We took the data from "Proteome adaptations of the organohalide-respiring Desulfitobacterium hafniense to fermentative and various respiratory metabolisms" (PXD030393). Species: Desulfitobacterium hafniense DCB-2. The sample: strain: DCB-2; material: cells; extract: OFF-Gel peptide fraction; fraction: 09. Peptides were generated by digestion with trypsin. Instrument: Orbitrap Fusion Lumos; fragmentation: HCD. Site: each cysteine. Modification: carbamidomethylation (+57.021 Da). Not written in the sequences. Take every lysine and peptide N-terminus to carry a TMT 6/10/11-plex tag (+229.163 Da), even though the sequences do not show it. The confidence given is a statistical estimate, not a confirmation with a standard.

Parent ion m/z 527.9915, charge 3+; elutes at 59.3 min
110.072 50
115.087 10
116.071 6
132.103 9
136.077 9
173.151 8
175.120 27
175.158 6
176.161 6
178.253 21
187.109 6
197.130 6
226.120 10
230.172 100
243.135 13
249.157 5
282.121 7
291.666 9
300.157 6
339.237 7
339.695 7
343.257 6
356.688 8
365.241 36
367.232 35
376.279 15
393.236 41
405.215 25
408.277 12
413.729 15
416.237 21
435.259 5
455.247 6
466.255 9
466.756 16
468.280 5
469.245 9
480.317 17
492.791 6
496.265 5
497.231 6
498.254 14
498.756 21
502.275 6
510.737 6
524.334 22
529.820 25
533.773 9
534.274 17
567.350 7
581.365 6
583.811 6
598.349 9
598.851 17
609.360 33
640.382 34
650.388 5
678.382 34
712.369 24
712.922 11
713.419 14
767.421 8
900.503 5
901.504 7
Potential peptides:
* LKDQDHLVR, probability 65%
* IKDQDHLVR, probability 30%
The I/L forms fit the peaks equally well.
Explained peaks, taking the likeliest candidate: 110.072 immonium H; 175.120 y1; 230.172 cleaved tag; 343.257 b1; 408.277 b3++; 524.334 y4; 529.820 b5++; 598.349 b6++; 767.421 y6